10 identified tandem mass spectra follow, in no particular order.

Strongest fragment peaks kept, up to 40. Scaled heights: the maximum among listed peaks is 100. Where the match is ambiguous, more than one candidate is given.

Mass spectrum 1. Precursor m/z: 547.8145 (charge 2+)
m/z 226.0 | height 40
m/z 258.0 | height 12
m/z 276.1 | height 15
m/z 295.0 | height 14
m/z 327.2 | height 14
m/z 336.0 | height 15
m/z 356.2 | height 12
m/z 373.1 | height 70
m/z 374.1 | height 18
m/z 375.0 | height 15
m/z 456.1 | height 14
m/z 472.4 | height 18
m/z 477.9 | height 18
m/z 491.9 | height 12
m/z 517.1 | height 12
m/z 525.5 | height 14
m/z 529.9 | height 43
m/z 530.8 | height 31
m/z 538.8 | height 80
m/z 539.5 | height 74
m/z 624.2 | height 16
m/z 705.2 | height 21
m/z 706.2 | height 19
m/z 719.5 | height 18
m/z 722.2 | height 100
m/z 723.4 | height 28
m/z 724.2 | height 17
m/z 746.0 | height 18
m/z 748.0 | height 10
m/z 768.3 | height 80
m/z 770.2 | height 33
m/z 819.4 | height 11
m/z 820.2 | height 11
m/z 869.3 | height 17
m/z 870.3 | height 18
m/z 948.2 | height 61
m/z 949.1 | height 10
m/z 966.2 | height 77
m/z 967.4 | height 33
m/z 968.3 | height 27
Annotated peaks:
276.1 → y2
373.1 → y3
336.0 → y6 2+
768.3 → y7
869.3 → y8
226.0 → b2
722.2 → b7
819.4 → b8
948.2 → b9
258.0 → y2-H2O
705.2 → b7-NH3
327.2 → b3 or y6-H2O 2+
538.8 → p-H2O 2+
539.5 → p-NH3 2+
374.1 → y3 isotope
723.4 → b7 isotope
949.1 → b9 isotope
Top hit: KPTPQAVPEK
Confidence: confident, 99%
Lower-ranked matches: none in contention
Molecular formula: C49H83N13O15; Calculated mass: 1093.6132 Da; Organism: Ceratopteris richardii; Residues whose order the peaks leave open: K1-P2, Q5-V7

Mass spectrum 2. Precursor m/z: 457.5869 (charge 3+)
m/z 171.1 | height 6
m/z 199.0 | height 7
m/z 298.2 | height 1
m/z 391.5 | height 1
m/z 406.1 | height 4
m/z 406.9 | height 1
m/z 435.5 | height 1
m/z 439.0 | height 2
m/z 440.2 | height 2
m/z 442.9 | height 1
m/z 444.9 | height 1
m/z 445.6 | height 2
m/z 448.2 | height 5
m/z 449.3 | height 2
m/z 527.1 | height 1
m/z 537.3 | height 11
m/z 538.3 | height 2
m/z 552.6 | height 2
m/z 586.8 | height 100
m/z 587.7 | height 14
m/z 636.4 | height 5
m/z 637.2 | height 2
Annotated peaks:
406.1 → y7 2+
537.3 → y9 2+
586.8 → y10 2+
636.4 → y11 2+
199.0 → b2
171.1 → a2
Top hit: VVVFDFHPSPVK
Confidence: confident, 99%
Lower-ranked matches: none in contention
Molecular formula: C67H99N15O16; Calculated mass: 1369.7394 Da; Organism: Ceratopteris richardii; Residues whose order the peaks leave open: F4-D5, F6-K12

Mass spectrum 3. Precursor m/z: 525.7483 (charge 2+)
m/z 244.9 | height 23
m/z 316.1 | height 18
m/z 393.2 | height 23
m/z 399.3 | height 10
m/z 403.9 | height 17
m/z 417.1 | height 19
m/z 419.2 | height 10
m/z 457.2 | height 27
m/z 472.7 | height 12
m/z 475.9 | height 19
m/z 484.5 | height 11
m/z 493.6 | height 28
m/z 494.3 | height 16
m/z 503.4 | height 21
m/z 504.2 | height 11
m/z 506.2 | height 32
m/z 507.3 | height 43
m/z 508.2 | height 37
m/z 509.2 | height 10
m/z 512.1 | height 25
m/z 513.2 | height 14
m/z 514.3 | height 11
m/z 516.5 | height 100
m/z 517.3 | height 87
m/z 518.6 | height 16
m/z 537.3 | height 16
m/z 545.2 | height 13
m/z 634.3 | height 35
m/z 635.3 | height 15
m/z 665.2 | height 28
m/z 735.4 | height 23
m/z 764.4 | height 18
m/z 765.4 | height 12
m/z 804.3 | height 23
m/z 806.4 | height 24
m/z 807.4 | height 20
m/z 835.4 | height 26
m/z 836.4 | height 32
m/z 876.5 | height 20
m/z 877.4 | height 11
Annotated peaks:
393.2 → y3
634.3 → y5
735.4 → y6
806.4 → y7
403.9 → y7 2+
316.1 → b3
417.1 → b4
876.5 → b8
512.1 → b5-H2O
516.5 → p-H2O 2+
635.3 → y5 isotope
877.4 → b8 isotope
Top hit: DEATIQAM[Oxidation]R
Confidence: confident, 99%
Lower-ranked matches: none in contention
Molecular formula: C41H71N13O17S; Calculated mass: 1049.4812 Da; Organism: Ceratopteris richardii; Residues whose order the peaks leave open: D1-E2, I5-Q6, A7-M8

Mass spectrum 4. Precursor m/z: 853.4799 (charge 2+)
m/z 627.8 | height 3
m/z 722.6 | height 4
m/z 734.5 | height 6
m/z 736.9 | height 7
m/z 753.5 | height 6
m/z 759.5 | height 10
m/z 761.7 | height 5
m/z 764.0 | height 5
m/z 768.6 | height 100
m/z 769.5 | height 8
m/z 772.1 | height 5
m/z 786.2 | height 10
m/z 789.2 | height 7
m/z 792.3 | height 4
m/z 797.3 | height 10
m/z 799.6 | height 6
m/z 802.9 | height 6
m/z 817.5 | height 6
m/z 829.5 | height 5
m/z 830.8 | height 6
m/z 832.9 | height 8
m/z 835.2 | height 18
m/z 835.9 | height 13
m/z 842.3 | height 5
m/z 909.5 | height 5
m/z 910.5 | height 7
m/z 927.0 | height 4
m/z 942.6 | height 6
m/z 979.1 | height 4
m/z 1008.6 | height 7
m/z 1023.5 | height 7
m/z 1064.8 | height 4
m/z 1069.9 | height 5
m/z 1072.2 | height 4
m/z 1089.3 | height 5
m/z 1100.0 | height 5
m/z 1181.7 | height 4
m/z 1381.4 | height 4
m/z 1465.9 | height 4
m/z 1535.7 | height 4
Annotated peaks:
797.3 → y7
910.5 → y8
1023.5 → y9
1535.7 → y14
768.6 → y14 2+
909.5 → b9
1008.6 → b10
759.5 → y14-H2O 2+
Top hit: GIPDATQILVYFAVAK
Confidence: probable, 90%
Lower-ranked matches: none in contention
Molecular formula: C81H128N18O22; Calculated mass: 1704.9451 Da; Organism: Ceratopteris richardii; Residues whose order the peaks leave open: G1-I2, P3-Q7, Y11-K16

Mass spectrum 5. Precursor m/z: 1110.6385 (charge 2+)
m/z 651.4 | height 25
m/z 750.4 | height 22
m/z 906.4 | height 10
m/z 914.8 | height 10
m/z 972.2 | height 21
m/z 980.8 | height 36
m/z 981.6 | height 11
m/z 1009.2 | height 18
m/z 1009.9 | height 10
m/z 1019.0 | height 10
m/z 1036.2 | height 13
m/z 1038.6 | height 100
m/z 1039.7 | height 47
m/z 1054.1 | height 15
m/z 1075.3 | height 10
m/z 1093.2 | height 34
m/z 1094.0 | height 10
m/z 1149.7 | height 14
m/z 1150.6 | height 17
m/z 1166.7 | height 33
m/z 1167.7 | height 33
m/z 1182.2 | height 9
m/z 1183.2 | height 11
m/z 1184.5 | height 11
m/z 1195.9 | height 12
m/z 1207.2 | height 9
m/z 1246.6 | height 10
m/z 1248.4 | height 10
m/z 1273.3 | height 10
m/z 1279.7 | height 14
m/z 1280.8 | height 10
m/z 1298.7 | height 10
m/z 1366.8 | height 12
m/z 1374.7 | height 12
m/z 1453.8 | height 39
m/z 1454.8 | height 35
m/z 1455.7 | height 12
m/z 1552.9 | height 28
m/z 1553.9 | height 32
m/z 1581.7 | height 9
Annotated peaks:
1038.6 → y9
1166.7 → y10
1366.8 → y12
1453.8 → y13
1552.9 → y14
1149.7 → y10-NH3
651.4 → b6-NH3
750.4 → b7-NH3
1374.7 → b13-H2O
1279.7 → b12 or y11
1039.7 → y9 isotope
1454.8 → y13 isotope
1553.9 → y14 isotope
Top hit: QVVNNIVSSIQPLQNLNVLK
Confidence: probable, 90%
Lower-ranked matches: none in contention
Molecular formula: C98H170N28O30; Calculated mass: 2219.2638 Da; Organism: Ceratopteris richardii; Residues whose order the peaks leave open: Q1-I6, S9-I10, P12-K20

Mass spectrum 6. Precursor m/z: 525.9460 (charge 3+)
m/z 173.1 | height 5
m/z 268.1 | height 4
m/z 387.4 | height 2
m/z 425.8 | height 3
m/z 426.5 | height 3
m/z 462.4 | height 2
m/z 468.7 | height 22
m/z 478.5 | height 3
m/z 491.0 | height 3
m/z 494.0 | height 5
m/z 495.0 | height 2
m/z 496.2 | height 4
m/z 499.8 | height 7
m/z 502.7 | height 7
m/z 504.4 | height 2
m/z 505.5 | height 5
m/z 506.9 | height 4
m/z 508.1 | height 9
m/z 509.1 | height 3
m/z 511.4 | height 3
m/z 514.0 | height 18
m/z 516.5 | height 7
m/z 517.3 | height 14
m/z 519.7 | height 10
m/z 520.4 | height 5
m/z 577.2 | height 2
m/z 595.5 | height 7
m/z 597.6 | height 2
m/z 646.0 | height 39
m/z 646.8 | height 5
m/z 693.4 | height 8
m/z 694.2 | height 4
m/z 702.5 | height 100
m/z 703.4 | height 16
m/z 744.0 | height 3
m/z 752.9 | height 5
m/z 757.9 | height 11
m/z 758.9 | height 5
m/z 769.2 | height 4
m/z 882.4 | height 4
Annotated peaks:
517.3 → y4
595.5 → y10 2+
646.0 → y11 2+
702.5 → y12 2+
468.7 → y12 3+
752.9 → y13 2+
173.1 → b2
268.1 → b3-H2O
Top hit: ATLTDEEIDALTKR
Confidence: confident, 99%
Lower-ranked matches: none in contention
Molecular formula: C66H114N18O26; Calculated mass: 1574.8152 Da; Organism: Ceratopteris richardii; Residues whose order the peaks leave open: D5-A10, L11-R14

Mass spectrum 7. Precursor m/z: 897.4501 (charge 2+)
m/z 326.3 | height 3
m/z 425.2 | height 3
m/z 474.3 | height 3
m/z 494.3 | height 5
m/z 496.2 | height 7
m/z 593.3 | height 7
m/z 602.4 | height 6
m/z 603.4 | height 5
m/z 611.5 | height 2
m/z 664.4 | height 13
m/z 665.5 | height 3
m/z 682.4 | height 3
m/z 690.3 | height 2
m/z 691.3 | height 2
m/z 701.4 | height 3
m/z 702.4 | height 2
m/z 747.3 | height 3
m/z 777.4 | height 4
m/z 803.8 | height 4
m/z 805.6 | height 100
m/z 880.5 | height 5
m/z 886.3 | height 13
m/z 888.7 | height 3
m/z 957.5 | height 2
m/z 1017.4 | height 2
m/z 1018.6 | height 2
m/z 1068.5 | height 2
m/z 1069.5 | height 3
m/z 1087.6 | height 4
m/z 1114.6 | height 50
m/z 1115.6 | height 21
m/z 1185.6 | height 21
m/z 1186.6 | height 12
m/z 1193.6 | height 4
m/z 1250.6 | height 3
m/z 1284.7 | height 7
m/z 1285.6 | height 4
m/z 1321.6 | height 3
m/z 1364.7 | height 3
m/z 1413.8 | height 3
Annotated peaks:
474.3 → y4
602.4 → y6
701.4 → y7
957.5 → y9
682.4 → y12 2+
1068.5 → y10-H2O
1069.5 → y10-NH3
690.3 → b6-H2O
691.3 → b6-NH3
888.7 → p-H2O 2+
Top hit: STLENYEQQVGADIVK
Confidence: probable, 90%
Lower-ranked matches: none in contention
Molecular formula: C77H124N20O29; Calculated mass: 1792.8843 Da; Organism: Ceratopteris richardii; Residues whose order the peaks leave open: S1-E4, N5-E7, G11-A12, D13-K16

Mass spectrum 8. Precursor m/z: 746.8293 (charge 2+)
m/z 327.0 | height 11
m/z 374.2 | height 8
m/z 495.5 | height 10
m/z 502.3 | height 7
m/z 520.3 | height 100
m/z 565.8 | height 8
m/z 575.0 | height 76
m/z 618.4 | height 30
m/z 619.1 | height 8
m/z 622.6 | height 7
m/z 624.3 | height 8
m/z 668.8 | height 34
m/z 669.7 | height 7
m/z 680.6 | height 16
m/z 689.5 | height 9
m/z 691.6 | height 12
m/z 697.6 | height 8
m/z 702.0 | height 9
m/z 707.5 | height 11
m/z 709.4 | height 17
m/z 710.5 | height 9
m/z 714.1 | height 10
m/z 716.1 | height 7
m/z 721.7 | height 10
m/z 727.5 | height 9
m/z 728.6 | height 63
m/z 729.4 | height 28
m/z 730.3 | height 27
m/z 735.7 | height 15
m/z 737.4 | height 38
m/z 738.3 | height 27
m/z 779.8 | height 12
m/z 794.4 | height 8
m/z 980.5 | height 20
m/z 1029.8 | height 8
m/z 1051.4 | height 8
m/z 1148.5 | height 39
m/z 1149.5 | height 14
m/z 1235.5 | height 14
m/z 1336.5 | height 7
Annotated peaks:
794.4 → y6
980.5 → y8
1051.4 → y9
1148.5 → y10
575.0 → y10 2+
1235.5 → y11
618.4 → y11 2+
1336.5 → y12
668.8 → y12 2+
565.8 → y10-H2O 2+
709.4 → y13-H2O 2+
327.0 → b4-H2O
495.5 → b6-H2O
737.4 → p-H2O 2+
1149.5 → y10 isotope
Top hit: GVTSPAGEC[Carbamidomethyl]C[Carbamidomethyl]DALR
Confidence: probable, 90%
Lower-ranked matches: none in contention
Molecular formula: C58H97N19O23S2; Calculated mass: 1491.6446 Da; Organism: Ceratopteris richardii; Residues whose order the peaks leave open: G1-V2, G7-E8, C9-R14

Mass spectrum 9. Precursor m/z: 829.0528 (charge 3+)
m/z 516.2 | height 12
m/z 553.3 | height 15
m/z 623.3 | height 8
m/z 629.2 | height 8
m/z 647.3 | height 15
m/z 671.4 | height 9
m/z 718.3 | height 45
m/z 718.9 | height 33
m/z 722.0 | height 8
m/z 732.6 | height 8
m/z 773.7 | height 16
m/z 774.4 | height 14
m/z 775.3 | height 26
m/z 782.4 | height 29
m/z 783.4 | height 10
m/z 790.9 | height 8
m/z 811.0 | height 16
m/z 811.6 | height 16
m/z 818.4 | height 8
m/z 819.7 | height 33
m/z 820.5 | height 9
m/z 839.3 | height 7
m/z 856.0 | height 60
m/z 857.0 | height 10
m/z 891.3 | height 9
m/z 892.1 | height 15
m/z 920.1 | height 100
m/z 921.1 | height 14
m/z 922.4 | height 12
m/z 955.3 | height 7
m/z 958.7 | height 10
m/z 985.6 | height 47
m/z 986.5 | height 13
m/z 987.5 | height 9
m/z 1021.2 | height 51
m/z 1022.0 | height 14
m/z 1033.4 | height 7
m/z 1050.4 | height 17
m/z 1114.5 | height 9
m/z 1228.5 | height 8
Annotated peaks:
553.3 → y5
783.4 → y7
718.3 → y13 2+
782.4 → y14 2+
856.0 → y15 2+
891.3 → y16 2+
920.1 → y17 2+
985.6 → y18 2+
1021.2 → y19 2+
790.9 → y22 3+
516.2 → b5
647.3 → b6
775.3 → b8
1050.4 → b10
629.2 → b6-H2O
1033.4 → b10-NH3
Top hit: DSEIAMGAFQPAHTM[Oxidation]VTEPPSPR
Confidence: probable, 90%
Lower-ranked matches: none in contention
Molecular formula: C106H165N29O36S2; Calculated mass: 2484.1413 Da; Organism: Ceratopteris richardii; Residues whose order the peaks leave open: S2-I4, P11-V16, T17-E18, P19-R23

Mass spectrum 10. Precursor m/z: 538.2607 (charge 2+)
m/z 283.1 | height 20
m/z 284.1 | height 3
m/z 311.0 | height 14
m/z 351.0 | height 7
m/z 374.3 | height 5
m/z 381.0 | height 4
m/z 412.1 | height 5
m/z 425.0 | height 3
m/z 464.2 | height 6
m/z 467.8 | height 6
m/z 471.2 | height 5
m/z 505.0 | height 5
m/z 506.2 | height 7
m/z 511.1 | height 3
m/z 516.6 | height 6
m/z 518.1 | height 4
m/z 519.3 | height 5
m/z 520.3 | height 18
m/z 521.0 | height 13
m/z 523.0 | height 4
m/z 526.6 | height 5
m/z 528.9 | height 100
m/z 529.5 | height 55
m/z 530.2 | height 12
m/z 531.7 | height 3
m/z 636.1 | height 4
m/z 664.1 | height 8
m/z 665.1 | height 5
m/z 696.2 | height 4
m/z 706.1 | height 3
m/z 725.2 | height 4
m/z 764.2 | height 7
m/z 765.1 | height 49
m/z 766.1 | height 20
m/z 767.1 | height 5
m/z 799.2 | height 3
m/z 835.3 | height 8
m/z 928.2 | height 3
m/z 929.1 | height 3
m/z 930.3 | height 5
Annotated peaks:
351.0 → y3
464.2 → y4
664.1 → y6
765.1 → y7
311.0 → b2
412.1 → b3
725.2 → b6
518.1 → y5-NH3
764.2 → b7-H2O
283.1 → a2
528.9 → p-H2O 2+
530.2 → p-NH3 2+
766.1 → y7 isotope
Top hit: FYTEALGM[Oxidation]K
Confidence: confident, 99%
Lower-ranked matches: none in contention
Molecular formula: C49H74N10O15S; Calculated mass: 1074.5056 Da; Organism: Ceratopteris richardii; Residues whose order the peaks leave open: F1-Y2, E4-A5, G7-K9

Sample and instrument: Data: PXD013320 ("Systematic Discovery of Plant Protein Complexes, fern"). The biological material was derived from Ceratopteris richardii. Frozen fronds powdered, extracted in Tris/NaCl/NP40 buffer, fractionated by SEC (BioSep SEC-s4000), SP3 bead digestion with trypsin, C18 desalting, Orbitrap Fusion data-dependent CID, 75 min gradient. Proteolytic enzyme: trypsin. Instrument: Orbitrap Fusion. Fragment tolerance: 0.5 m/z.